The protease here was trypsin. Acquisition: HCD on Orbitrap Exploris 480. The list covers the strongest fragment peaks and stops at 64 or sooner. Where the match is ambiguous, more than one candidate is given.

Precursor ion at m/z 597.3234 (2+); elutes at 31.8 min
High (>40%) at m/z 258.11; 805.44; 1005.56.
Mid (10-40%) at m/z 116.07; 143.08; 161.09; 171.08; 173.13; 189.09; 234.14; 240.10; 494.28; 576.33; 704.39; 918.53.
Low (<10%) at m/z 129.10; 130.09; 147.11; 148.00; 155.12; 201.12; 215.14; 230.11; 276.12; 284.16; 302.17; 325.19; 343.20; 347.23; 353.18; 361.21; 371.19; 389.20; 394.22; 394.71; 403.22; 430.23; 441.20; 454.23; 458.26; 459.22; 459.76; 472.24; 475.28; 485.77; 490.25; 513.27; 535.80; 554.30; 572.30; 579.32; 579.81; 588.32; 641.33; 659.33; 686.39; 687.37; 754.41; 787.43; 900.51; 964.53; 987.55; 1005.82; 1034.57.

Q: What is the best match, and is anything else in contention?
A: STSITQTQLSK, 99%

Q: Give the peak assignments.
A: 147.11 = y1; 234.14 = y2; 347.23 = y3; 475.28 = y4; 576.33 = y5; 704.39 = y6; 805.44 = y7; 403.22 = y7 2+; 918.53 = y8; 1005.56 = y9; 189.09 = b2; 276.12 = b3; 389.20 = b4; 490.25 = b5; 129.10 = y1-H2O; 130.09 = y1-NH3; 458.26 = y4-NH3; 686.39 = y6-H2O; 687.37 = y6-NH3; 787.43 = y7-H2O; 394.22 = y7-H2O 2+; 394.71 = y7-NH3 2+; 900.51 = y8-H2O; 987.55 = y9-H2O; 494.28 = y9-H2O 2+; 171.08 = b2-H2O; 258.11 = b3-H2O; 371.19 = b4-H2O; 472.24 = b5-H2O; 161.09 = a2; 361.21 = a4; 588.32 = precursor-H2O 2+; 173.13 = SI-CO internal; 201.12 = SI internal; 215.14 = IT internal; 230.11 = TQ internal; 284.16 = TSI-H2O internal; 302.17 = TSI internal; 325.19 = ITQ-H2O internal; 343.20 = ITQ internal; 430.23 = SITQ internal; 459.22 = TQTQ internal